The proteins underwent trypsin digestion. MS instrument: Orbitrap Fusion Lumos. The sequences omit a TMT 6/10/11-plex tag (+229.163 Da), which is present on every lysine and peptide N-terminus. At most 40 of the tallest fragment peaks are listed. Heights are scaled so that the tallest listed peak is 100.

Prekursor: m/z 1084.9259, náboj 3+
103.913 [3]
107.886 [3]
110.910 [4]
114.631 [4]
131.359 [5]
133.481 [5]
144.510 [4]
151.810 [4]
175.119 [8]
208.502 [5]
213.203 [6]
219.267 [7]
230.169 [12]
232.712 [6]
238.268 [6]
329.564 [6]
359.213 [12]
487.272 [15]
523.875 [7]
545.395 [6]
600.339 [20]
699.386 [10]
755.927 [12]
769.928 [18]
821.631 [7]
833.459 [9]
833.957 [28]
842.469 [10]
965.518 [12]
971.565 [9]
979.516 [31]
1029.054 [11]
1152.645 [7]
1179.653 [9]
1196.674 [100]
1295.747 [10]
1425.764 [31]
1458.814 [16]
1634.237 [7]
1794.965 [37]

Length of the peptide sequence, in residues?
Length: 23 residues.

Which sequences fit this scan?
EQPEKEPELQQYVPQLQNNTILR
Posterior probability: 99%
Runners-up: nothing close

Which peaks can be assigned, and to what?
1196.674 [y10], 1794.965 [b11], 979.516 [b12^2], 1425.764 [b8], 833.957 [b10^2], 600.339 [b6^2], 769.928 [b9^2], 1458.814 [y12], 487.272 [b2], 359.213 [b1], 230.169 [tag ion], 1029.054 [b13^2], 1295.747 [y11], 1179.653 [y10-17], 971.565 [y8], 175.119 [y1]

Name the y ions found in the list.
y1, y8, y10, y11 and y12.

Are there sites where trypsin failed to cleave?
Missed after K5; count 1.